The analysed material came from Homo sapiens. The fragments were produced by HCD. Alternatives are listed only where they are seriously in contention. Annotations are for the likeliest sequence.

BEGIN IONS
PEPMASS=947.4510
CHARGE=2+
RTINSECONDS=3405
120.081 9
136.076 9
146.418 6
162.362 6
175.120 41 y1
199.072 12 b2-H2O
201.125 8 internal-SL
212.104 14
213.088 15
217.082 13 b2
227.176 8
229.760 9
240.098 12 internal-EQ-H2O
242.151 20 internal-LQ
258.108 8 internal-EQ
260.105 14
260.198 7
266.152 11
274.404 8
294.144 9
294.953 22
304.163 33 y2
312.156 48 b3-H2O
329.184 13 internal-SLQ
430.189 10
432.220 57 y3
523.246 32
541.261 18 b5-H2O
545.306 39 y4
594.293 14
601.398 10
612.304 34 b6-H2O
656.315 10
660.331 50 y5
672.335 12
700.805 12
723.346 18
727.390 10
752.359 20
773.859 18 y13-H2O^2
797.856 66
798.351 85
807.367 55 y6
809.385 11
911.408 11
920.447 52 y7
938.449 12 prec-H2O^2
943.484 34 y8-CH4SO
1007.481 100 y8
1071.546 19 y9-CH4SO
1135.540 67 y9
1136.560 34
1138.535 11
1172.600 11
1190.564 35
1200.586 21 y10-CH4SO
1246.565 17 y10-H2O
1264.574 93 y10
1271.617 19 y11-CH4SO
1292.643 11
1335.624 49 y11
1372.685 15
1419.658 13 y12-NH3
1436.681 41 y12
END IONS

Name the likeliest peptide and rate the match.
ESLQTAEQSLM[Oxidation]DLQER
How sure: firm, 99%

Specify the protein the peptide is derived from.
Stromal interaction molecule 2 (STIM2, Q9P246), residues 253 to 268.